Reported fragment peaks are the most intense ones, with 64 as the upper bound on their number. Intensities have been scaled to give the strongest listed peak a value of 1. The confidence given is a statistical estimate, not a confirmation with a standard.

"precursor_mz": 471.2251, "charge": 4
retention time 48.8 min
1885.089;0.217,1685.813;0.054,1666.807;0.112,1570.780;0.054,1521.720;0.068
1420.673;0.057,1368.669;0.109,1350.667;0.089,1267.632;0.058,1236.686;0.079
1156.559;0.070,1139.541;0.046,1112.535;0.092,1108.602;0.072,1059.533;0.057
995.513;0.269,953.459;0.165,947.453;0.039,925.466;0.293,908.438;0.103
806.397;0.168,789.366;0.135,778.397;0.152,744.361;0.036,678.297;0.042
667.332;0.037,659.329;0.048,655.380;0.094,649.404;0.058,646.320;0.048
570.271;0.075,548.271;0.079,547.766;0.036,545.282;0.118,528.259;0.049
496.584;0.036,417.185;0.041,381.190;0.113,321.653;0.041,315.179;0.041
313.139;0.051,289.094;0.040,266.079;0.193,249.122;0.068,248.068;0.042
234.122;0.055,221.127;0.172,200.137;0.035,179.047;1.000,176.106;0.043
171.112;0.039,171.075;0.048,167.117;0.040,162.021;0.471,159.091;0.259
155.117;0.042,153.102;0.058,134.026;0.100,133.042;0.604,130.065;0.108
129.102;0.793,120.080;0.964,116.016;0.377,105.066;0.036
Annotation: [(120.08, "b3-H2O++"), (133.04, "imm C(cam)"), (159.09, "imm W"), (179.05, "y1+"), (200.14, "b2+"), (221.13, "internal TF-CO"), (248.07, "y2-H2O+"), (249.12, "internal TF"), (266.08, "y2+"), (289.09, "internal AGC[+57.0215]"), (315.18, "internal WK"), (321.65, "b6-NH3++"), (417.19, "b4+"), (528.26, "b5-NH3+"), (545.28, "b5+"), (570.27, "b9++"), (659.33, "b6+"), (778.40, "a7+"), (789.37, "b7-NH3+"), (806.40, "b7+"), (925.47, "a8+"), (953.46, "b8+"), (1139.54, "b9+"), (1267.63, "b10+"), (1350.67, "b11-H2O+"), (1368.67, "b11+"), (1685.81, "b14-H2O+")]
Peptide call: KAGC[+57.0215]KNFFWKTFTSC[+57.0215] (0.99)
Chemical formula: C86H124N22O22S2
Monoisotopic mass: 1880.8702 Da
Precursor mass error: +0.6 ppm
Explained intensity: 55%
Bond coverage: 11 of 14
Residues the ladder does not order: K1-A2, G3-C4, F12-T13

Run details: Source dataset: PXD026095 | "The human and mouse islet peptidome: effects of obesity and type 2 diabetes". The study's record names Homo sapiens and Mus musculus. The samples were not digested with a protease. Instrument: Q Exactive.